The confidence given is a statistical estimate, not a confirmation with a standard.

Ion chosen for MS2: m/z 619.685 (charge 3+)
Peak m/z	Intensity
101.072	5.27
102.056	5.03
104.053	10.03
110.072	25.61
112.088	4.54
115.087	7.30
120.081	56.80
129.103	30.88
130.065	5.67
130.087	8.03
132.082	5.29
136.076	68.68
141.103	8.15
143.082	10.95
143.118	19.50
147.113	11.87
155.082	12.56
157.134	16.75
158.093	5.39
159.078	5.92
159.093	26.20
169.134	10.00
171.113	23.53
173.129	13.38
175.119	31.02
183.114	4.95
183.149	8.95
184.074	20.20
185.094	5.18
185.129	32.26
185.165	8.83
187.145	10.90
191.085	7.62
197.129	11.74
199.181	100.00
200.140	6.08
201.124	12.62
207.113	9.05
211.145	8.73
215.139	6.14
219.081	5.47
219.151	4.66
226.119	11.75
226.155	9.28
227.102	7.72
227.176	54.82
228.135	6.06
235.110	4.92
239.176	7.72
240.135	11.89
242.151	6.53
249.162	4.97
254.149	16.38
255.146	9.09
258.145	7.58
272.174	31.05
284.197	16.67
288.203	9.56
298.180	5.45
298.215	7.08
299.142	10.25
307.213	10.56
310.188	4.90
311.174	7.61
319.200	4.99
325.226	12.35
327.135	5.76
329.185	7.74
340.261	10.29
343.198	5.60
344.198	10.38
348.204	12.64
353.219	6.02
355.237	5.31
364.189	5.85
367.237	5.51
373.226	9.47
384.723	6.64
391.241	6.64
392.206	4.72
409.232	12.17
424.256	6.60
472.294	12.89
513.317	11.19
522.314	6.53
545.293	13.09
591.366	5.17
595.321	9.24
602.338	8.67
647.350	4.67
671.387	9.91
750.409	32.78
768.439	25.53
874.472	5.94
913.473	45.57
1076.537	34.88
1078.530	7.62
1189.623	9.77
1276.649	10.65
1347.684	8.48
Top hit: IILAVASLYYMPLHPR
Estimated confidence: 99%
Other candidates: none in contention
Modified residues: none
Molecular formula: C89H141N21O20S
Share of listed intensity explained: 46%
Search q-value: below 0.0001
Protein match: CDP-diacylglycerol--inositol 3-phosphatidyltransferase (NCU09192, Q1K6E7)
Residues: 32-47
Organism: Neurospora crassa
Order not shown by the fragments: A4-V5
Fragment matches: 104.053 [imm M]; 110.072 [imm H]; 112.088 [imm R-NH3]; 136.076 [imm Y]; 158.093 [y1-NH3]; 175.119 [y1]; 199.181 [a2]; 227.176 [b2]; 240.135 [internal VAS-H2O]; 242.151 [internal AVA]; 255.146 [y2-NH3]; 258.145 [internal VAS]; 272.174 [y2]; 284.197 [internal LAV]; 298.215 [internal ILA]; 310.188 [y5 2+]; 329.185 [internal AVAS]; 340.261 [b3]; 348.204 [internal PLH]; 355.237 [internal LAVA]; 364.189 [internal SLY]; 392.206 [y3-NH3]; 409.232 [y3]; 522.314 [y4]; 595.321 [y9 2+]; 602.338 [y5-NH3]; 750.409 [y6]; 913.473 [y7]; 1076.537 [y8]; 1189.623 [y9]; 1276.649 [y10]; 1347.684 [y11]

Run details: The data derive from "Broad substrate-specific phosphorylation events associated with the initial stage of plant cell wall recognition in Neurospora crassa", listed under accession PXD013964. Sample source (organism): Neurospora crassa. Sample details: strain: FGSC 2489; genotype: wild type; medium: Vogel's salts, pre-grown on 2% sucrose; treatment: D-galacturonic acid + L-rhamnose; dose: 1 mM each; time: 2 minute. The peptides come from proteins digested with trypsin. The peptides were measured on Q Exactive.